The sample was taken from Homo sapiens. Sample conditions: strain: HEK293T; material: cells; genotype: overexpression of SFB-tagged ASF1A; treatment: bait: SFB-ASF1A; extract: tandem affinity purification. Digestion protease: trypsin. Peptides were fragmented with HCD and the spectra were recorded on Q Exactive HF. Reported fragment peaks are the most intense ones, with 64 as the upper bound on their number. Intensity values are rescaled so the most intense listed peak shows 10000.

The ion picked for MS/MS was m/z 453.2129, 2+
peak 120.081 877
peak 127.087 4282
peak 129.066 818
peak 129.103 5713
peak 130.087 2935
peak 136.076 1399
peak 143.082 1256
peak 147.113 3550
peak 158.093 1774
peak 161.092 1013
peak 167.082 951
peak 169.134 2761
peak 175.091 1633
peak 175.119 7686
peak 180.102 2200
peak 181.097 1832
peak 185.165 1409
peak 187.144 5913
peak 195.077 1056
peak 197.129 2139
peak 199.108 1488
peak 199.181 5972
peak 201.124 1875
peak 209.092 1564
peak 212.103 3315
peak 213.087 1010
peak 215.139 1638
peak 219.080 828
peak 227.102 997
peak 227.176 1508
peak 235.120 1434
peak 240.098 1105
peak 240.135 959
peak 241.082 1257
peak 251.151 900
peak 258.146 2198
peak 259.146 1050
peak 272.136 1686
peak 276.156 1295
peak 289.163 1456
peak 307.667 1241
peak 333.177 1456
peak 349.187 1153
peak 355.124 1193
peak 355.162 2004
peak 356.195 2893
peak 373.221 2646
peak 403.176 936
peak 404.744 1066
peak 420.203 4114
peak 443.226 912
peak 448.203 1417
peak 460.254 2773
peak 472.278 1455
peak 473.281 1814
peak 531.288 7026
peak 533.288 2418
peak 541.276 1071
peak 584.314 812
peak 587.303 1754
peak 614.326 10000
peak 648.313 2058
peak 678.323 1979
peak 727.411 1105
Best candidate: QEDIMNR, probability 99%
Mods: none
Formula: C35H60N12O14S
Theoretical neutral mass: 904.4073 Da
Precursor error: +4.4 ppm
Share of listed intensity explained: 18%
Bond coverage: 5 of 6
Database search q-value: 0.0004
Protein: Nuclear pore complex protein Nup88 (NUP88, Q99567)
Organism: Homo sapiens
Observed mass: 904.411 Da
Fragment ions:
  158.093 y1-NH3
  175.119 y1
  240.098 b2-H2O
  241.082 b2-NH3
  272.136 y2-NH3
  289.163 y2
  355.124 b3-H2O
  403.176 y3-NH3
  420.203 y3
  533.288 y4
  648.313 y5
Likely co-fragmented peptide: LLM(ox)ASPTR [z=2] - b2 227.176, y3 373.221, y4 460.254, y5 531.288, y6 678.323